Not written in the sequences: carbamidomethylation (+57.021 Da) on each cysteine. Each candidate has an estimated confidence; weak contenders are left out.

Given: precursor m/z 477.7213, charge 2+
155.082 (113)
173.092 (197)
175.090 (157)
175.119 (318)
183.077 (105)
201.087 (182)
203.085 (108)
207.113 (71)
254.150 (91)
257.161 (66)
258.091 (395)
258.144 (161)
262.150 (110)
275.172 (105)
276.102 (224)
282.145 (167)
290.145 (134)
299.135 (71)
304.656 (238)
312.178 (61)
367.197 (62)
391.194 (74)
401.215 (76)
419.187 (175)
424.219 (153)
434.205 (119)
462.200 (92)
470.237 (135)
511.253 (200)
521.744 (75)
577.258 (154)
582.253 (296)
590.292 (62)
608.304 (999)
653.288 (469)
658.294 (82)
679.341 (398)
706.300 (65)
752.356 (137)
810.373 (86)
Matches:
* GSMAPSGGYK	99%
PTMs: none
Formula: C40H63N11O14S
Calculated monoisotopic mass: 953.4277 Da
Mass error: +0.4 ppm
Source protein: (2R)-3-sulfolactate dehydrogenase (comC, Q5LNL6)
Location: 222-231
Organism: Ruegeria pomeroyi
Observed mass: 953.428 Da
Residues whose order the peaks leave open: G1-M3, G8-K10
Peak assignments:
| m/z | ion |
|---|---|
| 367.197 | y3 |
| 424.219 | y4 |
| 511.253 | y5 |
| 608.304 | y6 |
| 304.656 | y6^2 |
| 679.341 | y7 |
| 276.102 | b3 |
| 590.292 | y6-H2O |
| 258.091 | b3-H2O |
| 175.090 | int(MA-CO) |
| 203.085 | int(MA) |
| 299.135 | int(PSGG) |
| 462.200 | int(PSGGY) |

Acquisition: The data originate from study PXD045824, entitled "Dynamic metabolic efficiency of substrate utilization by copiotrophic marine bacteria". The study covers Alteromonas macleodii and Ruegeria pomeroyi DSS-3. The proteins underwent trypsin digestion. Analysis was carried out on Orbitrap Fusion.